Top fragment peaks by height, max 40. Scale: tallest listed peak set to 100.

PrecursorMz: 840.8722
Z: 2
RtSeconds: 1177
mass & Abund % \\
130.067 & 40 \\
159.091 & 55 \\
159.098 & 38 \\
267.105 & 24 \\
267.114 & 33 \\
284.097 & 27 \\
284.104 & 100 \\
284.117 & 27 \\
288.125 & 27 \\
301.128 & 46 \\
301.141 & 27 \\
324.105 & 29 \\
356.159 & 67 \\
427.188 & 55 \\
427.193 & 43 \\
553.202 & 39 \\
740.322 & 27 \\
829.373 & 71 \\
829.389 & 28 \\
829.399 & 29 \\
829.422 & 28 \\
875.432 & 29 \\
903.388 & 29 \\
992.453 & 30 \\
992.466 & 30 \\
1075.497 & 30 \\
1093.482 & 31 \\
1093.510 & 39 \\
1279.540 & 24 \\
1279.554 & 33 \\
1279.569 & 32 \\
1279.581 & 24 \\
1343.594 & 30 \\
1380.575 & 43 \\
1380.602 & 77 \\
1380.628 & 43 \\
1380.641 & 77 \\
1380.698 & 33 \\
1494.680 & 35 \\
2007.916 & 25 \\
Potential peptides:
1) WNTGETYTCVVAHEA, 99%
Mods: none
Elemental formula: C73H105N19O25S
Theoretical neutral mass: 1679.7250 Da
Backbone bonds with an ion: 8 of 14
Species: Homo sapiens
Order taken from the database: G4-E5, T8-V11, H13-A15
Annotation: 284.10 = b2-17, 1380.60 = y13, 356.16 = y3, 159.09 = W immonium, 301.13 = b2, 427.19 = y4, 1093.51 = y10, 1494.68 = y14, 1279.57 = y12, 1075.50 = y10-18, 992.45 = y9, 829.39 = y8, 288.13 = internal TGE

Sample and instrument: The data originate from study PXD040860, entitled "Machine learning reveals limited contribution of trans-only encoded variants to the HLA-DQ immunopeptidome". The biological material was derived from Homo sapiens. Recorded for this sample: run type: fraction series; strain: IHW09093; material: HLA-homozygous B lymphoblastoid cells; medium: RPMI with 15% fetal bovine serum and sodium pyruvate; extract: HLA-DQ-bound peptides (SPVL3 antibody affinity eluate); fraction: RP-HPLC fraction 21. Digestion enzyme: none used. Instrument for these spectra: TripleTOF 5600.